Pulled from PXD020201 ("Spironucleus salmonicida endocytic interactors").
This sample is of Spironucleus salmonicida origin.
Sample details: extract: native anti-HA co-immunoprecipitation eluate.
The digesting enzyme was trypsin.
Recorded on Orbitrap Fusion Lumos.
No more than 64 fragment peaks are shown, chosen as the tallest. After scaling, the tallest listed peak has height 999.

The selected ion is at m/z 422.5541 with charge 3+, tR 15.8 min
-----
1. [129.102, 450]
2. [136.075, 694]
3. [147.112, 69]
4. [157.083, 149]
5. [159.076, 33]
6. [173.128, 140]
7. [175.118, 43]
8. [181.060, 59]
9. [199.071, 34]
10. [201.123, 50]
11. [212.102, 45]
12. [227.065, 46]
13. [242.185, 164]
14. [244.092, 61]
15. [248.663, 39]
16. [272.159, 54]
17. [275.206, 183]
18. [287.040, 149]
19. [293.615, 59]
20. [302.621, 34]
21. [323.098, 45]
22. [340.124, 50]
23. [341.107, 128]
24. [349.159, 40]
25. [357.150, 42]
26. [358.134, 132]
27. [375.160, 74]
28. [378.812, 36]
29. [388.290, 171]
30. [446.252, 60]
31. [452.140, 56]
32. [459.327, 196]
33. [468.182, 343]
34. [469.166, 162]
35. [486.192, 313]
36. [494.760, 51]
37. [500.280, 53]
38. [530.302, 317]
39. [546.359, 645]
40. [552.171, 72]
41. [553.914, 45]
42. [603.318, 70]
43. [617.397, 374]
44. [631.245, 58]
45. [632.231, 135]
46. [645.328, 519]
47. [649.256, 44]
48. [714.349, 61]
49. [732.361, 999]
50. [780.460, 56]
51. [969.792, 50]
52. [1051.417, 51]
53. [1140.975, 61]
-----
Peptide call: QDNQYASALKK, 99%
Modifications: none; Monoisotopic mass: 1264.6412 Da; Mass error: -0.5 ppm; Bond coverage: 9 of 10; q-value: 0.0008; Source protein: Ubiquitin carboxyl-terminal hydrolase family protein (SS50377_16782, V6LHG1); Taxon: Spironucleus salmonicida
Identified fragments:
y1-H2O	129.102
imm. Y	136.075
y1	147.112
internal AS	159.076
b2-NH3	227.065
internal LK	242.185
b2	244.092
internal SAL	272.159
y2	275.206
b3-H2O	340.124
b3-NH3	341.107
b3	358.134
y3	388.290
y8-NH3 2+	446.252
y4	459.327
b4-H2O	468.182
b4-NH3	469.166
b4	486.192
y5	546.359
y6	617.397
b5-H2O	631.245
b5-NH3	632.231
b5	649.256
y7	780.460